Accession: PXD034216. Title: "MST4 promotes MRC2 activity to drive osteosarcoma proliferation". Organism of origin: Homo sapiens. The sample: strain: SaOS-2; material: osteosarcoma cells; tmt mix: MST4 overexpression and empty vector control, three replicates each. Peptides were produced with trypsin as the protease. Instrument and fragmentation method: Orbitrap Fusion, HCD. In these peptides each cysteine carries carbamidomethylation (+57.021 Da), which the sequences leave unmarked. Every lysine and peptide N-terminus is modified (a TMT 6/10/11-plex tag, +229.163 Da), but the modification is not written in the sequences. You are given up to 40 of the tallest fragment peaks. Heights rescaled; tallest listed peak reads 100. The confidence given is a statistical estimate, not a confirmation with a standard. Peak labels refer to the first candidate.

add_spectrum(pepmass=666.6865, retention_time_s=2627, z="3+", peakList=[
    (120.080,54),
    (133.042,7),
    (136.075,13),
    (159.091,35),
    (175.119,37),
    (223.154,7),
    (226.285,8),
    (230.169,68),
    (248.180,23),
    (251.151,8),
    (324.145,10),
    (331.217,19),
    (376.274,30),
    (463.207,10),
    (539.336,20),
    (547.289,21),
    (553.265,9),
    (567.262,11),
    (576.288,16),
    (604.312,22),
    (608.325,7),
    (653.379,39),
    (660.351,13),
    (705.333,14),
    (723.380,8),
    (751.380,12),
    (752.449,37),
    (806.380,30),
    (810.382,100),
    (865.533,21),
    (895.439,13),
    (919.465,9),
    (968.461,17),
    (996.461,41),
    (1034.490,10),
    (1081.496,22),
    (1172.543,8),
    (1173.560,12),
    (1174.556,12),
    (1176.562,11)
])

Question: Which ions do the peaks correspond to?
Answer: 136.075: Y immonium; 159.091: W immonium; 223.154: internal HL-CO; 230.169: tag ion; 251.151: internal HL; 324.145: internal WH; 331.217: b1; 376.274: y1; 539.336: y2; 567.262: b7^2+; 608.325: b3; 653.379: y3; 752.449: y4; 810.382: b5; 865.533: y5; 968.461: a6; 996.461: b6

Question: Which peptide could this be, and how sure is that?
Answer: TYNSDWHLVNYK
Chance of being right: 99%
Competing matches: none found

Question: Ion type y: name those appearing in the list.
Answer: y1, y2, y3, y4 and y5.